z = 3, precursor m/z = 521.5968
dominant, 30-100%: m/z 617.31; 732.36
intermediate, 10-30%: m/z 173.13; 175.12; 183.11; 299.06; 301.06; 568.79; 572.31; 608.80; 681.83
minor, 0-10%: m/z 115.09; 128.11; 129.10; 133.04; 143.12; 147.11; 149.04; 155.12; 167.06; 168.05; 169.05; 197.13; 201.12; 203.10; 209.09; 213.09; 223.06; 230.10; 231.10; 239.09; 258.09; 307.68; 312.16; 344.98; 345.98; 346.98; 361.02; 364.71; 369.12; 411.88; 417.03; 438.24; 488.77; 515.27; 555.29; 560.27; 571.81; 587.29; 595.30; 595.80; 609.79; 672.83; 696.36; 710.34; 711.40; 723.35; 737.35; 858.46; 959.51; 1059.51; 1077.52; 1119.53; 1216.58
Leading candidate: VTEPC[+57.0215]TFRPTAQR
Conf.: near certain, 99%
Monoisotopic mass: 1561.7671 Da | Precursor error: +0.9 ppm | Bonds covered: 9 of 12 | Stretches of unproven order: P9-Q12
Interpreted peaks: {"y_10++": 617.31, "y_12++": 732.36, "y_11++": 681.83, "b_2-H2O": 183.11, "y_5": 572.31, "a_2": 173.13, "y_9++": 568.79, "y_10-NH3++": 608.80, "y_1": 175.12, "y_8++": 488.77, "y_11-H2O++": 672.83, "y_10+++": 411.88, "b_2": 201.12, "TE-CO internal": 203.10, "y_7++": 438.24, "y_8-NH3": 959.51, "b_3-H2O": 312.16, "TE-H2O internal": 213.09, "PC[+57.0215] internal": 258.09, "y_7-NH3": 858.46, "TE internal": 231.10, "PC[+57.0215]-CO internal": 230.10, "y_12-H2O++": 723.35, "y_6++": 364.71, "y_9-NH3": 1119.53, "y_9-NH3++": 560.27, "y_10-NH3": 1216.58, "y_5-NH3": 555.29, "Imm-C(cam)": 133.04}

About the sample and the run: Sample source (organism): Sus scrofa domesticus. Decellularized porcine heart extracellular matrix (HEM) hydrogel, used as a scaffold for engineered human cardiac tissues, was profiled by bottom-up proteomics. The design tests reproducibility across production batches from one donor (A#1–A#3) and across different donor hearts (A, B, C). Sample details: material: decellularized heart extracellular matrix hydrogel. The enzyme used for digestion was trypsin. Setup: Q Exactive HF, HCD.